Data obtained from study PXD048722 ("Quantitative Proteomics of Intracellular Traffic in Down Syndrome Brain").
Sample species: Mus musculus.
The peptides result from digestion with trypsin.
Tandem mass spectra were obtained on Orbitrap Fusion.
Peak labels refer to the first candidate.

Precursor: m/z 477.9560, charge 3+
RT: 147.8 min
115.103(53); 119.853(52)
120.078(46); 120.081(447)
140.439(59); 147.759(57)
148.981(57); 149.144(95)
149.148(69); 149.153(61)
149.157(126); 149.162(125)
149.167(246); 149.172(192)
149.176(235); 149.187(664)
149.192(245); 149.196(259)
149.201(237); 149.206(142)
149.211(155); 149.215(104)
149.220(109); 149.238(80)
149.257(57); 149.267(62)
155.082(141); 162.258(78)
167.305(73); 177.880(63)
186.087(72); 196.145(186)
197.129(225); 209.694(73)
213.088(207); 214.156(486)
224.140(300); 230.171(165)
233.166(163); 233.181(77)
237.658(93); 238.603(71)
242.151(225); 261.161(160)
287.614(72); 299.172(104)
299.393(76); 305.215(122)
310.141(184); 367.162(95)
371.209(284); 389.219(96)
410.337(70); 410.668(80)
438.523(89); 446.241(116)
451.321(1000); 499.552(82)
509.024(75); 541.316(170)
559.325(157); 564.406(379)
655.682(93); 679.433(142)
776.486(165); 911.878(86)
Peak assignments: y1 +K[TMTpro] at 451.321, y2 +I at 564.406, y3 +D at 679.433, y4 +P at 776.486, b2 +QI at 242.151, b3 +F at 389.219, b5 +IG at 559.325, b2-H2O at 224.140, b3-H2O at 371.209, b5-H2O at 541.316, a2 at 214.156, int(PPD) at 310.141, int(GPPD) at 367.162, F immonium at 120.081, tag ion at 305.215
Assignment: QIFIGPPDIK[TMTpro]
How sure: near certain
Elemental formula: C62[13C]7H111N13[15N]2O17 | Calculated monoisotopic mass: 1430.8458 Da | Bond coverage: 7 of 9 | Organism: Mus musculus | Residues whose order the peaks leave open: Q1-I2, I4-G5